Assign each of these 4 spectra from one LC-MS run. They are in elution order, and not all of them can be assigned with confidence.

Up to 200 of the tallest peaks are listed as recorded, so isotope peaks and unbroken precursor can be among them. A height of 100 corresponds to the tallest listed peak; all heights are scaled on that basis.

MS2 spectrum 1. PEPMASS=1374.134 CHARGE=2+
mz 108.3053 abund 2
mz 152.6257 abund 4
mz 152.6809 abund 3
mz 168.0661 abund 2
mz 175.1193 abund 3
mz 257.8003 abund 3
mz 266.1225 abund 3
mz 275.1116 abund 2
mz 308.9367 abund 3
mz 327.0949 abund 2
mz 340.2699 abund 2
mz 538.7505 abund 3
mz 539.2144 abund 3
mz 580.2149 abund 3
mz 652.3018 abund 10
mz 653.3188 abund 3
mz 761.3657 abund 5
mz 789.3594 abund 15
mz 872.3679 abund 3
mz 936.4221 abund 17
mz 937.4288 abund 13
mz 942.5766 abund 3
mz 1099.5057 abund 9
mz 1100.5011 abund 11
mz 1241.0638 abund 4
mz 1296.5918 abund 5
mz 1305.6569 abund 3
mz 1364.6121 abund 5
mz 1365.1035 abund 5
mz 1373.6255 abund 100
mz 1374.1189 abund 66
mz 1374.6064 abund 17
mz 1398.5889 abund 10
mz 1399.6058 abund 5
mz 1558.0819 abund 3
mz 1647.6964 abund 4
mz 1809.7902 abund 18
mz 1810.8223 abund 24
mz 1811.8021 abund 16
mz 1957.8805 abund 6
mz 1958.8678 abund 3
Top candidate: HQGSELHFPSVQPSDAGVYIC[Carbamidomethyl]TC[Carbamidomethyl]R picked at isotope +2
Reliability: more likely than not
Competing matches: HQGSELHFPSVQ[Deamidated]PSDAGVYIC[Carbamidomethyl]TC[Carbamidomethyl]R picked at isotope +1 [less likely]
The extra dalton could be deamidation or an isotope peak.
Fragment assignments under the best match: y1 at 175.1193; b2 at 266.1225; b5 at 539.2144; b6 at 652.3018; a7 at 761.3657; b7 at 789.3594; y6 at 872.3679; b8 at 936.4221; b8 M+1 at 937.4288; y9 at 1099.5057; y9 M+1 at 1100.5011; p-NH3^2 at 1364.6121; p-NH3^2 M+1 at 1365.1035; y12 at 1398.5889; y16 at 1809.7902

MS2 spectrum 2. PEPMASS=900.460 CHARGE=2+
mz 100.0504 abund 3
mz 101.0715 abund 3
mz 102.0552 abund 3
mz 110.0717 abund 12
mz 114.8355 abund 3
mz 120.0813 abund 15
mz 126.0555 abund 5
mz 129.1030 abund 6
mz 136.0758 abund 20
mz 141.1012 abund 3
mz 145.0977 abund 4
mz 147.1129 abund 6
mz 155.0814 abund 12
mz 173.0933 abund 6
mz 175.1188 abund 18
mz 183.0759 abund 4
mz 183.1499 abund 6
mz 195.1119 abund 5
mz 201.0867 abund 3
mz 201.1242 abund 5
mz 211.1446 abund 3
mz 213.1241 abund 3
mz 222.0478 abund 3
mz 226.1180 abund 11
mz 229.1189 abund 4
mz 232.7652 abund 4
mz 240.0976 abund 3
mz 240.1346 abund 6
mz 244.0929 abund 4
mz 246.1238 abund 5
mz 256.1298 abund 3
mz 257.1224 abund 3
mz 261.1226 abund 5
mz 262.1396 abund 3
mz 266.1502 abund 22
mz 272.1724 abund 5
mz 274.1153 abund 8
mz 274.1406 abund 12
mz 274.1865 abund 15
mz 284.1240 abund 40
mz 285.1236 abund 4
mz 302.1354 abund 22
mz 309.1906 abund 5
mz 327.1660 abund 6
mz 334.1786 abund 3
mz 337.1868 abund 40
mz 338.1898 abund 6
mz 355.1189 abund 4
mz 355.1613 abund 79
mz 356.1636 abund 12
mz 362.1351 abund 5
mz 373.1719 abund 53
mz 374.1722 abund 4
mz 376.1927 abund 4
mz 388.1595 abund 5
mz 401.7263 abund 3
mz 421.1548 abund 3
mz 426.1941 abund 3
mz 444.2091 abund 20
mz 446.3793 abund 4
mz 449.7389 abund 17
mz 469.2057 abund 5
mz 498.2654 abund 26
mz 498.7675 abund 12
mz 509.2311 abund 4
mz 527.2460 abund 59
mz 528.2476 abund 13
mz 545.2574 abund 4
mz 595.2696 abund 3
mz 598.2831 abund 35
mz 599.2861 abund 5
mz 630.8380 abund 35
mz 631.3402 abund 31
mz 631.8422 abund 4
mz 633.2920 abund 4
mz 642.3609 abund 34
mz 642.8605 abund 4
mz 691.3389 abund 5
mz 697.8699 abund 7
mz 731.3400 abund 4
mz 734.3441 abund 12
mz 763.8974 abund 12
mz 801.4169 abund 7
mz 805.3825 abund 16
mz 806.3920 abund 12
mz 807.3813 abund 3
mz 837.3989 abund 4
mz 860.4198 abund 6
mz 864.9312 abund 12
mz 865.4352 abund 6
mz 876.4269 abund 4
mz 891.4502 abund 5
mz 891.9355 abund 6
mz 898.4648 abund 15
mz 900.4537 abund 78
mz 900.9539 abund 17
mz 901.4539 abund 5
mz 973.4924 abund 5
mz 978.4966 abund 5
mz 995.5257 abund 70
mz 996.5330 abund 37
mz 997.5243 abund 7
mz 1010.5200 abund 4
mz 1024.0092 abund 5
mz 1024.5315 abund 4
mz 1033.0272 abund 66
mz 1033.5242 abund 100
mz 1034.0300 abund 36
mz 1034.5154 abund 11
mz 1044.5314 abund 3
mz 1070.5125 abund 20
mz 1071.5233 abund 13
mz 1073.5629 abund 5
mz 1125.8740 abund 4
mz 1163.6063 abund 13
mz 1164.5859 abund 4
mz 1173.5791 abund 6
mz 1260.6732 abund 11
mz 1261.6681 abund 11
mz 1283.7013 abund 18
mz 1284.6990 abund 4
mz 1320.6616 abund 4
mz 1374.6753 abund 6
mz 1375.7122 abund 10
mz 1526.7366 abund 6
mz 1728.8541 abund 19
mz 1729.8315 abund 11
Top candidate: APAGEGGPPAPPPNLTSNR
Reliability: almost certain
Formula: C77H122N24O26
Explained intensity: 39%
Fragment assignments: E immonium at 102.0552; a2 at 141.1012; y1 at 175.1188; PAG internal at 226.1180; b3 at 240.1346; GEG internal at 244.0929; PPA internal at 266.1502; PAGE internal at 355.1613; PAGE internal M+1 at 356.1636; y3 at 376.1927; b5 at 426.1941; PAGEGG internal at 469.2057; y9^2 at 498.2654; y9^2 M+1 at 498.7675; y12^2 at 630.8380; y12^2 M+1 at 631.3402; y12^2 M+2 at 631.8422; b9 at 734.3441; y7 at 801.4169; b10 at 805.3825; b10 M+1 at 806.3920; y18^2 at 864.9312; y18^2 M+1 at 865.4352; p-H2O^2 at 891.4502; p-NH3^2 at 891.9355; y8 at 898.4648; p^2 at 900.4537; p^2 M+1 at 900.9539; p^2 M+2 at 901.4539; y9-NH3 at 978.4966; y9 at 995.5257; y9 M+1 at 996.5330; y11 at 1163.6063; y12 at 1260.6732; y12 M+1 at 1261.6681; y18 at 1728.8541

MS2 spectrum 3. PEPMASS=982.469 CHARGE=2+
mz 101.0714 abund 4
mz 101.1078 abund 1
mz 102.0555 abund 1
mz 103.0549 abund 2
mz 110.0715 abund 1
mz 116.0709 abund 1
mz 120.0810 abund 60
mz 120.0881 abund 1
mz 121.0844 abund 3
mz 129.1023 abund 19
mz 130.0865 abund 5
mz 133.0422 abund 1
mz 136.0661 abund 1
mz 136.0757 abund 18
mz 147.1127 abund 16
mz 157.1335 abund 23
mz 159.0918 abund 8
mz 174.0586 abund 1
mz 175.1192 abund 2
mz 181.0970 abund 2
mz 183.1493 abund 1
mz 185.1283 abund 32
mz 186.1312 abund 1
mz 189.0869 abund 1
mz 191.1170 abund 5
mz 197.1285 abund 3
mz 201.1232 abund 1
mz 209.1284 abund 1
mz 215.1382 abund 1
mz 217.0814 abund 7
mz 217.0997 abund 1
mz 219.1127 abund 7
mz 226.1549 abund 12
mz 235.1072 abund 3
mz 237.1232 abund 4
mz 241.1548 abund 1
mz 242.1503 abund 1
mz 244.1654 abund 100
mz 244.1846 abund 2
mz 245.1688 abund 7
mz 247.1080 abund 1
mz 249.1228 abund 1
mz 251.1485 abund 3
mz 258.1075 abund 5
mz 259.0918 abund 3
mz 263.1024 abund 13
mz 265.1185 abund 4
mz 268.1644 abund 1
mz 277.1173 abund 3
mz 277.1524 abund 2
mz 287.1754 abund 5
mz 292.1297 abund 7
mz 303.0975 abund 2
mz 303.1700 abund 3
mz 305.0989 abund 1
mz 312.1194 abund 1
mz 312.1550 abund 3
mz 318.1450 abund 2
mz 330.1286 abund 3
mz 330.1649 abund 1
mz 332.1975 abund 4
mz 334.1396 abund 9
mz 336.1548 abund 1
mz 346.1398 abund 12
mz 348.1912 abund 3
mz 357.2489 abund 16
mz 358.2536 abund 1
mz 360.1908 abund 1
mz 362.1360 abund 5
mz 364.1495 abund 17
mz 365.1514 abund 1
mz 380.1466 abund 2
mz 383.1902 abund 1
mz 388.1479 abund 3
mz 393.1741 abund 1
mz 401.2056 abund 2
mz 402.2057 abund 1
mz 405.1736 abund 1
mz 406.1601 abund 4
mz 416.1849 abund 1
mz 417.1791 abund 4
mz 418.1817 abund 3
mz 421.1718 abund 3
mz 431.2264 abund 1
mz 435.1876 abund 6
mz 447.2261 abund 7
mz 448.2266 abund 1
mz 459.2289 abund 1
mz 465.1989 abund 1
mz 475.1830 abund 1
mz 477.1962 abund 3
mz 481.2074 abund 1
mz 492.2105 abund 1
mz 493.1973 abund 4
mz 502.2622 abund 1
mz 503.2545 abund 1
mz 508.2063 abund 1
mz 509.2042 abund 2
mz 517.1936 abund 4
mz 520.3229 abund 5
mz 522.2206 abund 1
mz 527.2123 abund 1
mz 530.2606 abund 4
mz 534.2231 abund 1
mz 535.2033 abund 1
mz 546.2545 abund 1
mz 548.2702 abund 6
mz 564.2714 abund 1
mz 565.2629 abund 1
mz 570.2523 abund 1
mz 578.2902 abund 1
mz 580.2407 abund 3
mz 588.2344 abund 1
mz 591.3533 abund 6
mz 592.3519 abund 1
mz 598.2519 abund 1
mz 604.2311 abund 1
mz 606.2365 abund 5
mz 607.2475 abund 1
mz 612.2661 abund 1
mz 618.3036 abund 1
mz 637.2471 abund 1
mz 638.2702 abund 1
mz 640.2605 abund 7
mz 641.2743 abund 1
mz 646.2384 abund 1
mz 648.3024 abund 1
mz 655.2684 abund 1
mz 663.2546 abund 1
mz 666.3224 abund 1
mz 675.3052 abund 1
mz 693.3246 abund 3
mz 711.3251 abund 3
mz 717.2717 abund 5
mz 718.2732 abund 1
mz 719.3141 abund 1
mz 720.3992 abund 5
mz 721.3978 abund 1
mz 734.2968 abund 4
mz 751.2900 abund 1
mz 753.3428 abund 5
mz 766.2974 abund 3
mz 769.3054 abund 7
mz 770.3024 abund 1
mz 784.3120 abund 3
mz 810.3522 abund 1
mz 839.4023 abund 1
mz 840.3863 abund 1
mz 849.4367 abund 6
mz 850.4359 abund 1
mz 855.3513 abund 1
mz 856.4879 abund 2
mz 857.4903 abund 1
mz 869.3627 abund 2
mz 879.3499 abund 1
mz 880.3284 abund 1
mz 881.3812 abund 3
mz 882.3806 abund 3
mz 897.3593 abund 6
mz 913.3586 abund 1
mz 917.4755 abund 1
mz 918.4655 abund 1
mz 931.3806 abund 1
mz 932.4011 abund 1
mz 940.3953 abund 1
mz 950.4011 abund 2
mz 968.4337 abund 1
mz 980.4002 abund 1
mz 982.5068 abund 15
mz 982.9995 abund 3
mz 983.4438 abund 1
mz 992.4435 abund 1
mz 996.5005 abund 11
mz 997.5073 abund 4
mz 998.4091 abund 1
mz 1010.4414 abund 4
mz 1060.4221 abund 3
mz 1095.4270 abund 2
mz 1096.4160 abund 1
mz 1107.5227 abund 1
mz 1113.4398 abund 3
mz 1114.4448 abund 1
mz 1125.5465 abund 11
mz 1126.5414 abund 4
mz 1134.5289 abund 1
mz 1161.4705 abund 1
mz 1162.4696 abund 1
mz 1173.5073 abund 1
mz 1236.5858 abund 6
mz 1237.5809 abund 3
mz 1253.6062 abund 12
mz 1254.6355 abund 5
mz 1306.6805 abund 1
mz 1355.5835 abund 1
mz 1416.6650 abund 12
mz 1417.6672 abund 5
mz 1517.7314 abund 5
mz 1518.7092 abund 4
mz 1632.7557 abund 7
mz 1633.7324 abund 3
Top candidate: LAFDTYQEFEEAYIPK
Reliability: almost certain
Formula: C93H130N18O29
Explained intensity: 72%
Fragment assignments: Q immonium at 101.0714; K immonium at 101.1078; E immonium at 102.0555; F immonium at 120.0810; F immonium M+1 at 121.0844; y1-H2O at 129.1023; y1-NH3 at 130.0865; Y immonium at 136.0757; y1 at 147.1127; a2 at 157.1335; b2 at 185.1283; b2 M+1 at 186.1312; DT-CO internal at 189.0869; AF-CO internal at 191.1170; DT internal at 217.0814; AF internal at 219.1127; y2-H2O at 226.1549; AY internal at 235.1072; TY-CO internal at 237.1232; y2 at 244.1654; y2 M+1 at 245.1688; TY-H2O internal at 247.1080; EF-CO internal at 249.1228; QE internal at 258.1075; EE internal at 259.0918; FD internal at 263.1024; TY internal at 265.1185; EF internal at 277.1173; YI internal at 277.1524; YQ internal at 292.1297; EEA-H2O internal at 312.1194; EEA internal at 330.1286; b3 at 332.1975; AFD internal at 334.1396; FDT-H2O internal at 346.1398; AYI internal at 348.1912; y3 at 357.2489; y3 M+1 at 358.2536; DTY-H2O internal at 362.1360; FDT internal at 364.1495; FDT internal M+1 at 365.1514; DTY internal at 380.1466; EFE-H2O internal at 388.1479; TYQ internal at 393.1741; QEF internal at 405.1736; EFE internal at 406.1601; YQE internal at 421.1718; AFDT internal at 435.1876; b4 at 447.2261; b4 M+1 at 448.2266; FEEA internal at 477.1962; DTYQ internal at 508.2063; TYQE internal at 522.2206; FDTY internal at 527.2123; b5-H2O at 530.2606; QEFE internal at 534.2231; EFEE internal at 535.2033; b5 at 548.2702; y5 at 591.3533; y5 M+1 at 592.3519; y10-H2O^2 at 618.3036; b6-H2O at 693.3246; b6 at 711.3251; y6 at 720.3992; y6 M+1 at 721.3978; b7 at 839.4023; y7 at 849.4367; y7 M+1 at 850.4359; b8 at 968.4337; y8 at 996.5005; y8 M+1 at 997.5073; y9-H2O at 1107.5227; y9 at 1125.5465; y9 M+1 at 1126.5414; y10-NH3 at 1236.5858; y10-NH3 M+1 at 1237.5809; y10 at 1253.6062; b11-H2O at 1355.5835; y11 at 1416.6650; y11 M+1 at 1417.6672; y12 at 1517.7314; y13 at 1632.7557

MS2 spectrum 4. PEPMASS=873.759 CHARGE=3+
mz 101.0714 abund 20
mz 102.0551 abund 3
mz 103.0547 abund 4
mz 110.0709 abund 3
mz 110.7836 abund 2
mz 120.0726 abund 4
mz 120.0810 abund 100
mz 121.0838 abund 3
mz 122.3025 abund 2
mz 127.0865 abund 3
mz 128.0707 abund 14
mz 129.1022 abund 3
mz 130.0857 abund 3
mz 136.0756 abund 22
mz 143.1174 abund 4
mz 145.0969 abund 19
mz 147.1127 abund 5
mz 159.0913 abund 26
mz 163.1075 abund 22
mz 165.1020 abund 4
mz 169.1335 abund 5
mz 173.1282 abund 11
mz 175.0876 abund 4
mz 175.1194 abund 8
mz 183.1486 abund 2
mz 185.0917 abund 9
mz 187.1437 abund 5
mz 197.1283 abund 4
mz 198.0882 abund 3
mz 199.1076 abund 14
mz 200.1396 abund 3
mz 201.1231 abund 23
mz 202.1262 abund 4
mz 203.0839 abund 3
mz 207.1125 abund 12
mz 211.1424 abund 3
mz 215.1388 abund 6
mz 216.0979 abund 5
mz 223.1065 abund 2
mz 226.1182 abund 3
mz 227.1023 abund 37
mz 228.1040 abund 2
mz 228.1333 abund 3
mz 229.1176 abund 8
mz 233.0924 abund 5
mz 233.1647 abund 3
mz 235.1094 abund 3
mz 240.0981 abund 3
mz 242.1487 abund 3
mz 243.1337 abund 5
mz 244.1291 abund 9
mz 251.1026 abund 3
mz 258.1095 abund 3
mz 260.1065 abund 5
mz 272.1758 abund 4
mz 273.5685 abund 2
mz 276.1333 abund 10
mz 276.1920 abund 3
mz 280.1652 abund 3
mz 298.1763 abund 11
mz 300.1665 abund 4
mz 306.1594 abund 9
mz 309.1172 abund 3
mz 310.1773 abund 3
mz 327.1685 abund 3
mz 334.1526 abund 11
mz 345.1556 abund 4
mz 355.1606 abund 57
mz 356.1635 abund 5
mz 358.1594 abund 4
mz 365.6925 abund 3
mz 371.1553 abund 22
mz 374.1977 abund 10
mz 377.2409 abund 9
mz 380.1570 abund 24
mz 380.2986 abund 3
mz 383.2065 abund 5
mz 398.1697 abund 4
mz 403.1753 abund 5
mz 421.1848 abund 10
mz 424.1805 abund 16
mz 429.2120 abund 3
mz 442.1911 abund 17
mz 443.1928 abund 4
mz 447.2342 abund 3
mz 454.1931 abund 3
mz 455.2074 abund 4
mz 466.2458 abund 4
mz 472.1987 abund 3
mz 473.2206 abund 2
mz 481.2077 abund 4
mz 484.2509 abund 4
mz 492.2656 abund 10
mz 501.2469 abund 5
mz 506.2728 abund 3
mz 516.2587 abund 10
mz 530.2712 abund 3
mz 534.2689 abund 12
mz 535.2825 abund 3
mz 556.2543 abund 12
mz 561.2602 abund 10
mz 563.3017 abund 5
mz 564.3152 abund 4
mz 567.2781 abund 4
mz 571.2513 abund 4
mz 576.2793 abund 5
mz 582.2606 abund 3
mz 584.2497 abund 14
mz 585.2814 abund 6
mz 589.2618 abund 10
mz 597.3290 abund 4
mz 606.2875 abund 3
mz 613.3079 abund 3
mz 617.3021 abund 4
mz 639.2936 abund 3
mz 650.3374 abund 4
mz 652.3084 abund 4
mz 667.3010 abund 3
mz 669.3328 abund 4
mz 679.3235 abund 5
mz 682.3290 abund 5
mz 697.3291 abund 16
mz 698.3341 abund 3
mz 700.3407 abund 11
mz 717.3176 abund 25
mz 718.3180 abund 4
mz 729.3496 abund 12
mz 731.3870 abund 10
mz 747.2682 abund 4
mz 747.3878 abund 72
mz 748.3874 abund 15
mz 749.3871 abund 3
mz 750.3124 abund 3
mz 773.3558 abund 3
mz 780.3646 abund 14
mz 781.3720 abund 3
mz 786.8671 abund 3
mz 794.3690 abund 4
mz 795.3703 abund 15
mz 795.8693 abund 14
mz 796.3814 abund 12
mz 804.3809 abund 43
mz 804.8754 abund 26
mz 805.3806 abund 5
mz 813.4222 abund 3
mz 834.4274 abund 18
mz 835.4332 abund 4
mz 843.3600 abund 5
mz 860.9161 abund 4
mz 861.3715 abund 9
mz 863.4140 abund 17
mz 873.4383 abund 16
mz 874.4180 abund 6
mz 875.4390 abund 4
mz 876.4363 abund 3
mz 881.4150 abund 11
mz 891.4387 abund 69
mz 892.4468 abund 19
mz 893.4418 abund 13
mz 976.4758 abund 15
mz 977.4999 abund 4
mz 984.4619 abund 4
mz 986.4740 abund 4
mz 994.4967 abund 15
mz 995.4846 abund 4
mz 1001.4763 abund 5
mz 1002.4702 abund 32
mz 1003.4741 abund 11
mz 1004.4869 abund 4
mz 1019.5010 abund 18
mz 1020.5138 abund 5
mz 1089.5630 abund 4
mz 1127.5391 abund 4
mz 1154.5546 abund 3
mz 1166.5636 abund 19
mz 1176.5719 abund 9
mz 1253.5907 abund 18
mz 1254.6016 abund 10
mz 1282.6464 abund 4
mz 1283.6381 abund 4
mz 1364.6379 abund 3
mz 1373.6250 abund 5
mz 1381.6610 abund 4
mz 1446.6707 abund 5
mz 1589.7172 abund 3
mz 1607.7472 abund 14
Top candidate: no reliable match

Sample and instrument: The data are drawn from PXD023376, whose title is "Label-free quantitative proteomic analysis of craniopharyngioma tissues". The origin of the sample is Homo sapiens. Conditions of this sample: material: tumor tissue; clinical group: adamantinomatous craniopharyngioma. Proteolysis was carried out with trypsin. MS instrument: Q Exactive Plus | fragmentation: HCD.